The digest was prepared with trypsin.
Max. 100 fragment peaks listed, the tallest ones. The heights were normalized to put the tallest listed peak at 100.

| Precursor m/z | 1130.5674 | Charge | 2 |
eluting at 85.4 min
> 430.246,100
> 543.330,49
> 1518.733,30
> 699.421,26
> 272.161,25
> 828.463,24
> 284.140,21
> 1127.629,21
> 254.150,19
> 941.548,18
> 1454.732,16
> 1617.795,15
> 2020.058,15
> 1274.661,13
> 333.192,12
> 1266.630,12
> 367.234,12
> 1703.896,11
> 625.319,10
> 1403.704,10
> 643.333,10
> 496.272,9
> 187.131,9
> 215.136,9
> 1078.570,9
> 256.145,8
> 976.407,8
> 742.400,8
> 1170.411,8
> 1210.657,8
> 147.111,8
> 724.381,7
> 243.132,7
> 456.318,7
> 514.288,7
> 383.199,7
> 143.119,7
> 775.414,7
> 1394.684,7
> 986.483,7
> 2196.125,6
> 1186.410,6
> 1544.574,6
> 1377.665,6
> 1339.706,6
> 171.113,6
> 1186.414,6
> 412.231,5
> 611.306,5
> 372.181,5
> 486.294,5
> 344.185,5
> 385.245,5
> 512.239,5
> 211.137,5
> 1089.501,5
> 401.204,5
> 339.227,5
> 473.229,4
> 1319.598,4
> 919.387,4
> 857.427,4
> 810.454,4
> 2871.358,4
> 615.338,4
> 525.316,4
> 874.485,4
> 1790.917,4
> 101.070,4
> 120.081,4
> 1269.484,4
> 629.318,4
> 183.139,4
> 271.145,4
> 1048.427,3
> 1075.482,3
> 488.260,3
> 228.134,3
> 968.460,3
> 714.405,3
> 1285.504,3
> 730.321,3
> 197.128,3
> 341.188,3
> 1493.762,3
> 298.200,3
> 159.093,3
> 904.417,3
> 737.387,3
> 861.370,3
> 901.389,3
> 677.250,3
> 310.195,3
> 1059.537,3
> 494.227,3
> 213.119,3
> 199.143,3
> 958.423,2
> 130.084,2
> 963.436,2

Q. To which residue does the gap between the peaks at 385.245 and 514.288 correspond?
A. The two peaks differ by 129.043; this matches glutamate (E), residue mass 129.043.

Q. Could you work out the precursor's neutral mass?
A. 2259.120 Da, where the mass equals 2 times (m/z − 1.00728).

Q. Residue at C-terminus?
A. Lysine, symbol K.

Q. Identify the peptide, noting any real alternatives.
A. GLTLEEVDEM(+15.99)WLEGVLPWK
How sure: firm

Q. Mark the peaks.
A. 430.246 (y3); 543.330 (y4); 1518.733 (y12); 699.421 (y6); 272.161 (b3); 828.463 (y7); 284.140 (PW internal); 1127.629 (y9); 254.150 (b3-H2O); 941.548 (y8); 1454.732 (y12-CH4SO); 1617.795 (y13); 1274.661 (y10); 333.192 (y2); 367.234 (b4-H2O); 625.319 (b6-H2O); 1403.704 (y11); 643.333 (b6); 496.272 (b5-H2O); 256.145 (PW-CO internal); 742.400 (b7); 1210.657 (y10-CH4SO); 147.111 (y1); 243.132 (LE internal); 514.288 (b5); 143.119 (a2); 1339.706 (y11-CH4SO); 171.113 (b2); 486.294 (a5); 344.185 (TLE internal); 385.245 (b4); 473.229 (TLEE internal); 857.427 (b8); 810.454 (y7-H2O); 615.338 (a6); 525.316 (y4-H2O); 629.318 (y10-NH3++); 968.460 (b9-H2O); 714.405 (a7); 159.093 (immonium W); 130.084 (y1-NH3)

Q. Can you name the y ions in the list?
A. y1, y2, y3, y4, y6, y7, y8, y9, y10, y11, y12 and y13.

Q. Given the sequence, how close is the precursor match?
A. Computed m/z 1130.5639, giving +3.1 ppm error.

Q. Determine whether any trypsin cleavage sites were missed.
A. There are none.

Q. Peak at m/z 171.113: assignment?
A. The signal at m/z 171.113 is annotated b2: the first 2 residues (GL), charge 1+.